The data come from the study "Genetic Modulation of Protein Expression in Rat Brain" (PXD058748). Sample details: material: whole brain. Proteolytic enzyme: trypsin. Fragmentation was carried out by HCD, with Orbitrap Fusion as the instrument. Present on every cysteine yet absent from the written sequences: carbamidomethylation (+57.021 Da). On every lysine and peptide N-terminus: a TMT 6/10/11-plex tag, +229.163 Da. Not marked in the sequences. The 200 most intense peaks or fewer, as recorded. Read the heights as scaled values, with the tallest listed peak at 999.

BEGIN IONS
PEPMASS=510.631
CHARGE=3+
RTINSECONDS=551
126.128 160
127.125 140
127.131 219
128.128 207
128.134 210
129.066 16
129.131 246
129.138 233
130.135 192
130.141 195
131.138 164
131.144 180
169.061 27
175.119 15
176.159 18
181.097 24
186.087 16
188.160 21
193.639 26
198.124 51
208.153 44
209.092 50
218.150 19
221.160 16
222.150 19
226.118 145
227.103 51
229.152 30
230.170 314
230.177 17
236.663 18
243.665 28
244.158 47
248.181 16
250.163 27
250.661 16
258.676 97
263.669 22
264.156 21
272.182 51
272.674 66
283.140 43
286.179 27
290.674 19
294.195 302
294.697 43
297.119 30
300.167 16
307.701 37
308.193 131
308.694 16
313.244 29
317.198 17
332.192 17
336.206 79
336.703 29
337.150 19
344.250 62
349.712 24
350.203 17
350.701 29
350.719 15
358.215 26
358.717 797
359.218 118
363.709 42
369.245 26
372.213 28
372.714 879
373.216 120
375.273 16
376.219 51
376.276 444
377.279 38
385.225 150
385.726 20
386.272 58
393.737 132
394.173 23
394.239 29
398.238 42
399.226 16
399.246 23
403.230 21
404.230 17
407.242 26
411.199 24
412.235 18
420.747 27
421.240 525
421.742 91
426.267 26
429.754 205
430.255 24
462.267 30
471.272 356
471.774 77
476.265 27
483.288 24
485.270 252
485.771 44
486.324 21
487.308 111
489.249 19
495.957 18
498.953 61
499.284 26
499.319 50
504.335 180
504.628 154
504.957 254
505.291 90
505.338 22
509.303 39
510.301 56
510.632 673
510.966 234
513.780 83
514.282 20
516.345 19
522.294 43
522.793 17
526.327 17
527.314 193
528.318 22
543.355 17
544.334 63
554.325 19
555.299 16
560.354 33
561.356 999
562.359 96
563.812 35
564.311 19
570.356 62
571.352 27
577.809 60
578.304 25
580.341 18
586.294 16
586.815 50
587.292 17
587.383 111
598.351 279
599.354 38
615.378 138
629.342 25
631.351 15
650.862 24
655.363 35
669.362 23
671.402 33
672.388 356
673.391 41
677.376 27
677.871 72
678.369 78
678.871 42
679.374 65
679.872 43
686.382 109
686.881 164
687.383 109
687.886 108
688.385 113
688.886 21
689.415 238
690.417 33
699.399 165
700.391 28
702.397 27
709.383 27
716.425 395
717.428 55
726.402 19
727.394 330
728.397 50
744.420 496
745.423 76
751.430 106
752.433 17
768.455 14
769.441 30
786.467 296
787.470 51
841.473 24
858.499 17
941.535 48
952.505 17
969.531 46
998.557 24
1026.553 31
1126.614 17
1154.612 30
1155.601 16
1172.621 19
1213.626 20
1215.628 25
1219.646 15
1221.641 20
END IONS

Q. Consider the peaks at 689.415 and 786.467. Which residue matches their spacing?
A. The separation is 97.052, consistent with proline (P) at residue mass 97.053.

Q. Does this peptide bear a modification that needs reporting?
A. No, there is none to report.

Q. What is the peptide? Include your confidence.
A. RGTAEPQGQK
Confidence in the match: 99%
Runners-up: none

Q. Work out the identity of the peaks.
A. 126.128 reporter, 127.125 reporter, 127.131 reporter, 128.128 reporter, 128.134 reporter, 129.131 reporter, 129.138 reporter, 130.135 reporter, 130.141 reporter, 131.138 reporter, 131.144 reporter, 186.087 internal-QG, 193.639 b1++, 198.124 internal-PQ-CO, 209.092 internal-EP-H2O, 222.150 b2++, 226.118 internal-PQ, 227.103 internal-EP, 230.170 tag ion, 244.158 y2-NH3++, 263.669 b3-H2O++, 272.674 b3++, 283.140 internal-PQG, 308.193 b4++, 308.694 b4++ iso1, 363.709 b5-H2O++, 372.714 b5++, 373.216 b5++ iso1, 376.276 y1+, 377.279 y1+ iso1, 385.225 y5-NH3++, 385.726 y5-NH3++ iso1, 386.272 b1+, 393.737 y5++, 394.239 y5++ iso1, 411.199 internal-PQGQ, 412.235 b6-H2O++, 421.240 b6++, 421.742 b6++ iso1, 426.267 b2-NH3+, 476.265 b7-H2O++, 485.270 b7++, 485.771 b7++ iso1, 486.324 y2-H2O+, 487.308 y2-NH3+, 504.335 y2+, 504.628 prec-H2O+++, 504.957 prec-NH3+++, 505.291 prec-NH3+++ iso1, 510.632 prec+++, 510.966 prec+++ iso1, 513.780 b8++, 514.282 b8++ iso1, 516.345 a3+, 526.327 b3-H2O+, 527.314 b3-NH3+, 528.318 b3-NH3+ iso1, 561.356 y3+, 562.359 y3+ iso1, 563.812 y9-H2O++, 564.311 y9-H2O++ iso1, 577.809 b9++, 587.383 a4+, 598.351 b4-NH3+, 599.354 b4-NH3+ iso1, 615.378 b4+, 671.402 y4-H2O+, 672.388 y4-NH3+, 673.391 y4-NH3+ iso1, 689.415 y4+, 690.417 y4+ iso1, 716.425 a5+, 717.428 a5+ iso1, 727.394 b5-NH3+, 728.397 b5-NH3+ iso1, 744.420 b5+, 745.423 b5+ iso1, 769.441 y5-NH3+, 786.467 y5+, 787.470 y5+ iso1, 841.473 b6+, 941.535 a7+, 952.505 b7-NH3+, 969.531 b7+, 998.557 a8+, 1026.553 b8+, 1126.614 y9-H2O+, 1154.612 b9+

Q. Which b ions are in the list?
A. b1, b2, b3, b4, b5, b6, b7, b8 and b9.

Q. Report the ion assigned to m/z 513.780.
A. m/z 513.780 is labelled b8++, which refers to the first 8 residues (RGTAEPQG), charge 2+.

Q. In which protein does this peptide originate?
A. Phosphatidylserine lipase ABHD16A (Abhd16a, Q6MG55), residues 271 to 280 (shared; other genes: 1).